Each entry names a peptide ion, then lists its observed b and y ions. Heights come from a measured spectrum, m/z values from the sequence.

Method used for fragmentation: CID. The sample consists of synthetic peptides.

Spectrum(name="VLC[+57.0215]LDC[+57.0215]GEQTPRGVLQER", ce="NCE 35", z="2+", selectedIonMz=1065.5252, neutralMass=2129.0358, mz=[545.304, 592.331, 644.373, 685.363, 701.394, 743.842, 765.378, 822.892, 879.434, 947.396, 954.548, 959.449, 1015.991, 1055.596, 1176.502, 1183.654, 1429.656, 1585.746, 1698.830, 1955.931], intensity=[2, 6, 1, 2, 7, 7, 100, 3, 3, 2, 3, 3, 1, 1, 1, 3, 3, 1, 2, 6], assignment=["y4", "y10++", "y5", "y12++", "y6", "b13++", "y13++", "y14++", "y15++", "b8", "y8", "y16++", "y17++", "y9", "b10", "y10", "b12", "b14", "b15", "b17"])

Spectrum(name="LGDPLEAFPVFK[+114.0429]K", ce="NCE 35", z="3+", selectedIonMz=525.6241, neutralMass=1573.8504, mz=[171.113, 268.663, 286.140, 318.197, 366.724, 389.251, 440.258, 475.777, 496.277, 536.319, 625.319, 635.388, 645.366, 696.356, 702.880, 714.880, 731.390, 732.440, 843.425, 879.509, 940.477], intensity=[2, 1, 5, 3, 100, 6, 14, 4, 3, 20, 9, 10, 20, 62, 19, 3, 14, 86, 42, 2, 1], assignment=["b2", "y3++", "b3", "y4++", "y5++", "y2", "y6++", "y7++", "b5", "y3", "b6", "y4", "y10++", "b7", "y11++", "b12++", "y12++", "y5", "b8", "y6", "b9"])

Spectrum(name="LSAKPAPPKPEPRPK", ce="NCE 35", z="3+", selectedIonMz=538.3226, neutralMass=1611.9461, mz=[200.637, 201.123, 244.166, 272.160, 333.203, 362.211, 381.729, 400.255, 426.259, 445.777, 474.785, 494.303, 497.308, 523.311, 558.830, 568.345, 607.356, 626.362, 665.398, 671.404, 685.401, 706.922, 723.415, 733.928, 750.438, 762.451, 851.510, 890.546, 948.562], intensity=[7, 5, 2, 2, 18, 43, 15, 5, 2, 13, 4, 2, 59, 42, 16, 17, 53, 3, 14, 5, 6, 14, 100, 3, 10, 3, 3, 22, 5], assignment=["y3++", "b2", "y2", "b3", "b7++", "y6++", "b8++", "b4", "y7++", "b9++", "y8++", "b10++", "b5", "y9++", "y10++", "b6", "y11++", "y5", "b7", "y12++", "b13++", "y13++", "y6", "b14++", "y14++", "b8", "y7", "b9", "y8"])

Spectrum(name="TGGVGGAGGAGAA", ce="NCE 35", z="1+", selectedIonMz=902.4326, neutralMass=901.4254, mz=[403.194, 474.231, 500.246, 531.252, 557.268, 588.274, 614.289, 685.326, 687.342, 742.348, 744.363, 813.385], intensity=[7, 7, 4, 38, 2, 4, 7, 18, 11, 25, 25, 100], assignment=["y6", "y7", "b7", "y8", "b8", "y9", "b9", "b10", "y10", "b11", "y11", "b12"])

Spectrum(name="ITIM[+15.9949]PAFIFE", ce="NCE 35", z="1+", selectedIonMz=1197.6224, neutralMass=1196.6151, mz=[408.213, 475.258, 555.281, 643.348, 723.371, 790.417, 870.407, 903.501, 983.491, 1050.569, 1084.538], intensity=[2, 3, 2, 7, 100, 56, 24, 92, 8, 44, 2], assignment=["y3", "b4", "y4", "b6", "y6", "b7", "y7", "b8", "y8", "b9", "y9"])

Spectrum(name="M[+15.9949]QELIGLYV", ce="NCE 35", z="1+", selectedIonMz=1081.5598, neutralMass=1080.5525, mz=[405.144, 518.228, 564.339, 631.312, 677.423, 688.333, 801.417, 806.466, 964.481], intensity=[6, 14, 2, 20, 4, 15, 70, 4, 100], assignment=["b3", "b4", "y5", "b5", "y6", "b6", "b7", "y7", "b8"])

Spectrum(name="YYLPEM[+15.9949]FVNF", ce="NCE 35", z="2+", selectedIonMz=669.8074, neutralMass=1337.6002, mz=[280.129, 327.134, 379.198, 440.218, 526.266, 537.271, 802.344, 813.349, 899.397, 960.417, 1012.481, 1059.486, 1173.529, 1175.544], intensity=[47, 41, 6, 49, 20, 25, 3, 29, 100, 15, 3, 98, 29, 5], assignment=["y2", "b2", "y3", "b3", "y4", "b4", "y6", "b6", "y7", "b7", "y8", "b8", "b9", "y9"])